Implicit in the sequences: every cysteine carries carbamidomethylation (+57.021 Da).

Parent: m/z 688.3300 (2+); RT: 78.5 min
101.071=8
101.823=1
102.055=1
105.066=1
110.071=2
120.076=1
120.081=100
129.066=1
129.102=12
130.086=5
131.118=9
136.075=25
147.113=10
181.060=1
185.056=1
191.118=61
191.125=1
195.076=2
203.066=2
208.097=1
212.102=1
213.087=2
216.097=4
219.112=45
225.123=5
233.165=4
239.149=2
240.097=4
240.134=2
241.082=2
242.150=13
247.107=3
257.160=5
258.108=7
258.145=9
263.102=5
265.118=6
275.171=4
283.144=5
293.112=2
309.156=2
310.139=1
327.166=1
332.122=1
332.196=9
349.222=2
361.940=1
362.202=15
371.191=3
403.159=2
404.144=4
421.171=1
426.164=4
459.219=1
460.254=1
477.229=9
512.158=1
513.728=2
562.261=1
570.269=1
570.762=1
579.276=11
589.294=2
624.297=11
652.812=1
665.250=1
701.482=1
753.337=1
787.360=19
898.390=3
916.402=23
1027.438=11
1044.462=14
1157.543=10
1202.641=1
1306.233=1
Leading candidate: AFLQEYFDSQK
Confidence in the match: firm
Mods: none
Theoretical neutral mass: 1374.6456 Da
Precursor mass error: -0.1 ppm
Backbone bonds with an ion: 10 of 10
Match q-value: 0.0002
Organism: Brugia malayi
Ions assigned: 101.071 is imm Q, 102.055 is imm E, 120.081 is imm F, 129.102 is y1-H2O, 130.086 is y1-NH3, 136.075 is imm Y, 147.113 is y1, 185.056 is int DS-H2O, 191.118 is a2, 203.066 is int DS, 216.097 is int SQ, 219.112 is b2, 240.097 is int QE-H2O, 242.150 is int LQ, 257.160 is y2-H2O, 258.108 is int QE, 258.145 is y2-NH3, 263.102 is int FD, 265.118 is int EY-CO, 275.171 is y2, 293.112 is int EY, 332.196 is b3, 362.202 is y3, 371.191 is int LQE, 403.159 is int QEY-H2O, 421.171 is int QEY, 426.164 is int YFD, 459.219 is y4-H2O, 460.254 is b4, 477.229 is y4, 513.728 is y8-H2O²⁺, 570.269 is y9-H2O²⁺, 570.762 is y9-NH3²⁺, 579.276 is y9²⁺, 589.294 is b5, 624.297 is y5, 652.812 is y10²⁺, 787.360 is y6, 898.390 is y7-H2O, 916.402 is y7, 1027.438 is y8-NH3, 1044.462 is y8, 1157.543 is y9

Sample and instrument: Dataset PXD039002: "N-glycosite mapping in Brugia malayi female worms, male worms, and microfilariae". Organism: Brugia malayi. Conditions of this sample: material: whole worms; time: adult female; treatment: PNGase F deglycosylation in 18O water; extract: total tryptic peptides (no enrichment). The digesting enzyme was trypsin. Acquired on Q Exactive with HCD.